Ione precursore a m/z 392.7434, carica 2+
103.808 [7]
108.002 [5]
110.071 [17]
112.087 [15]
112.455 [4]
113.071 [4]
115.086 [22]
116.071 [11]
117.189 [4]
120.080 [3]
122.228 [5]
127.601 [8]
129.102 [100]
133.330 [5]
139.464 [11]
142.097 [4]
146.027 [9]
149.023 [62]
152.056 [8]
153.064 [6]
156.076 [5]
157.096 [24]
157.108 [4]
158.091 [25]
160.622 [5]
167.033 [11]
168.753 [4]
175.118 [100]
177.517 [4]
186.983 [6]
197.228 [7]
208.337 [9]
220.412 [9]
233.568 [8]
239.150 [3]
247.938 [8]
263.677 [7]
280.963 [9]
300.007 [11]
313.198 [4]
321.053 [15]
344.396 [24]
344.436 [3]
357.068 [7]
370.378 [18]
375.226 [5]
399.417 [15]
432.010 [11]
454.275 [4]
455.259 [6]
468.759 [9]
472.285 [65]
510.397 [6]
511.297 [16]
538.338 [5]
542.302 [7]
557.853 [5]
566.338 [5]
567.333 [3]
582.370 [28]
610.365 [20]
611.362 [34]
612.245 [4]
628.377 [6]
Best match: GVRPTVR, probability 90%
Mods: none
Formula: C33H61N13O9
Stretches of unproven order: G1-V2, P4-T5
Fragment annotation: imm(R-NH3) 112.09, a2 129.10, b2 157.10, y1-H2O 157.11, y1-NH3 158.09, y1 175.12, b3 313.20, y4-H2O 454.28, y4-NH3 455.26, y4 472.29, b5 511.30, a6 582.37, b6 610.37, y5-NH3 611.36, y5 628.38

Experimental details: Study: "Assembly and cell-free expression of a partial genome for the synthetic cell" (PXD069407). Sample conditions: material: cell-free expression reaction (PURE system); time: 16 h at 37 °C; extract: tryptic digest. The peptides result from digestion with trypsin. Mass spectrometer: Q Exactive.